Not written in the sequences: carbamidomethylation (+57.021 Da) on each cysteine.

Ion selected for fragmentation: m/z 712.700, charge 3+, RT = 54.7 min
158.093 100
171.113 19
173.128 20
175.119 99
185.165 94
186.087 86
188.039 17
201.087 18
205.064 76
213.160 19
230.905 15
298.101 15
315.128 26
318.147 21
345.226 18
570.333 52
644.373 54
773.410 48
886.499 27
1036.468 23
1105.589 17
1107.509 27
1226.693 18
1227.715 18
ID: NAEYSAHHLQVLEGLEAVR 0.90
Modifications: none
Elemental formula: C93H146N28O30
Share of listed intensity explained: 75%
Bond coverage: 8 of 18
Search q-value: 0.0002
Precursor neutral mass: 2135.078 Da
Stretches of unproven order: N1-A2, Y4-H8, L9-V11, G14-E16, A17-V18
Annotated peaks: 158.093 -> a2, 171.113 -> GL internal, 175.119 -> y1, 185.165 -> VL-28 internal, 186.087 -> b2, 201.087 -> AE internal, 213.160 -> VL internal, 298.101 -> b3-17, 315.128 -> b3, 345.226 -> y3, 570.333 -> y5-17, 644.373 -> y6, 773.410 -> y7, 886.499 -> y8, 1226.693 -> y11

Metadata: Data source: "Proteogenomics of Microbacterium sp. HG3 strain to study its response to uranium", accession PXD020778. The analysed material came from Microbacterium sp. Conditions of this sample: strain: HG3. The sample was digested using trypsin. Tandem mass spectra were obtained on Q Exactive HF.